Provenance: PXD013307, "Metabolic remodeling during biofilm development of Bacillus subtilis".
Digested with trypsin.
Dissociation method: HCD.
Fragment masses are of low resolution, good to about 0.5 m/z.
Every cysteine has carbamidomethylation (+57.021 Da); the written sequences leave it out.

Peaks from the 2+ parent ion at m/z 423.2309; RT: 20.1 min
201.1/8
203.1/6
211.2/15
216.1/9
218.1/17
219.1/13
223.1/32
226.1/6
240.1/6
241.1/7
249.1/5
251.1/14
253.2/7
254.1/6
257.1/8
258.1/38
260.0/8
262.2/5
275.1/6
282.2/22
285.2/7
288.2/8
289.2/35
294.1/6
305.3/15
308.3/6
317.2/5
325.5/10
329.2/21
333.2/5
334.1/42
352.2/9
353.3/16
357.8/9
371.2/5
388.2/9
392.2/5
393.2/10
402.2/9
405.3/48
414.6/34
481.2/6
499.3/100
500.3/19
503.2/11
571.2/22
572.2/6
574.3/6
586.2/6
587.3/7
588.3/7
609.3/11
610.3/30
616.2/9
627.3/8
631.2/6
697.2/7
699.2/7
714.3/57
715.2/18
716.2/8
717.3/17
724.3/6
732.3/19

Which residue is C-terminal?
Lysine, written K.

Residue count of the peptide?
Its length is 8 residues.

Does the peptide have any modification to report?
The answer is no.

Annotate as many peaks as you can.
{"201.1": "b(2)-18 or y(2)-17", "218.1": "y(2)", "219.1": "b(2)", "289.2": "y(3)", "329.2": "b(3)-18", "357.8": "y(7)(2+)", "402.2": "y(4)", "414.6": "prec-18(2+)", "499.3": "y(5)", "500.3": "y(5) 13C", "610.3": "b(6)-18", "627.3": "y(6)", "699.2": "b(7)", "714.3": "y(7)", "715.2": "y(7) 13C"}

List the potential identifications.
MSQPIAAK [almost certain]

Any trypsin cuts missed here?
None present.